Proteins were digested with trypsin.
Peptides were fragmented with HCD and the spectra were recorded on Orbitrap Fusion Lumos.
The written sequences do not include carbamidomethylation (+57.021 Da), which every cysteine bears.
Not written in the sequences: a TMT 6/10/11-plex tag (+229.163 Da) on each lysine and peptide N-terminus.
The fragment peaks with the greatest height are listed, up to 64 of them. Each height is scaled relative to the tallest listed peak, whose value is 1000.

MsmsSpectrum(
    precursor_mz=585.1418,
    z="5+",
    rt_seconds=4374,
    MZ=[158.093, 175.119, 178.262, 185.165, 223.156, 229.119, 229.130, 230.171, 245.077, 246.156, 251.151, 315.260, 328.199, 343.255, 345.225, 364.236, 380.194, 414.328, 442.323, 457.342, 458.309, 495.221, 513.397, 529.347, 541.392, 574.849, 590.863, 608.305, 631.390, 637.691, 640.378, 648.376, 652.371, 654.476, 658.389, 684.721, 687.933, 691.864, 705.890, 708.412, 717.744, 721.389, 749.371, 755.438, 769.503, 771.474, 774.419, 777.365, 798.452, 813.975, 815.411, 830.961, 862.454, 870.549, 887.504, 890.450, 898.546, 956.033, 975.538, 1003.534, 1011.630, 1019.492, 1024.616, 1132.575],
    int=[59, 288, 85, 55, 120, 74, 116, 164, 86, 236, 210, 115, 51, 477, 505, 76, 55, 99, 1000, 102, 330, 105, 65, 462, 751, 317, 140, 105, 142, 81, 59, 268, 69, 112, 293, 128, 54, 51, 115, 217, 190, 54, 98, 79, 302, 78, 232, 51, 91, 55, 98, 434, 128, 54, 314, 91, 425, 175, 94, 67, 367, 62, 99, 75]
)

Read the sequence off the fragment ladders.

The precursor at m/z 585.1418 with charge 5+ has a neutral mass of 2920.673 Da.

For the y series, read from the C-terminus and start from water plus a proton (19.018):
y1 175.119: +156.101 = R
y2 246.156: +71.037 = A
y3 345.225: +99.069 = V
y4 458.309: +113.084 = L/I
y5 529.347: +71.038 = A
y6 658.389: +129.042 = E
y7 771.474: +113.085 = L/I
y8 870.549: +99.075 = V
y10 1024.616: +154.067 = a gap (could be G + P, in either order)
Delta (MH+ - last y): 1897.06 = a gap (residues unknown)

b series, read from the N-terminus, beginning at a proton (1.007):
b1 343.255: +342.248 = L/I with the terminal +229.16
b2 442.323: +99.068 = V
b3 541.392: +99.069 = V
b4 654.476: +113.084 = L/I
b5 769.503: +115.027 = D
b6 898.546: +129.043 = E
b7 1011.630: +113.084 = L/I

The complement of y 1024.616 lies 886.44 from b 1011.630: a gap (residues unknown)

Sequence with mass gaps: LVVLDEL<886.44><154.067>VLEALVAR. L = Leu or Ile.

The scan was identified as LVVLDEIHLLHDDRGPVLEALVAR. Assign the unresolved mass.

886.44: HLLHDDR, 886.441 by calculation
154.067: GP, 154.074 by calculation
The peptide's calculated mass is 2920.670 Da.

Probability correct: 99%
Ion assignments:
b2: 442.323
b3: 541.392
y3: 345.225
b1: 343.255
y5: 529.347
y15^2+: 830.961
b6: 898.546
b7: 1011.630
y4: 458.309
b8^2+: 574.849
y16^2+: 887.504
b5: 769.503
y6: 658.389
y1: 175.119
y12^2+: 648.376
y2: 246.156
y14^2+: 774.419
IH internal: 251.151
b17^3+: 717.744
y17^2+: 956.033
whole tag: 230.171
b9^2+: 631.390
y11^2+: 590.863
b16^3+: 684.721
IH-CO internal: 223.156
y2-NH3: 229.130
a1: 315.260
y13^2+: 705.890
b4: 654.476
DEIH internal: 495.221
y10: 1024.616
a2: 414.328
b19^3+: 798.452
DE internal: 245.077
y17^3+: 637.691
b18^3+: 755.438
y7: 771.474
IHL internal: 364.236
LD internal: 229.119
b15^3+: 652.371
a3: 513.397
y1-NH3: 158.093
y6-H2O: 640.378
EIH internal: 380.194
b12^2+: 813.975
b10^2+: 687.933
y8: 870.549
y3-NH3: 328.199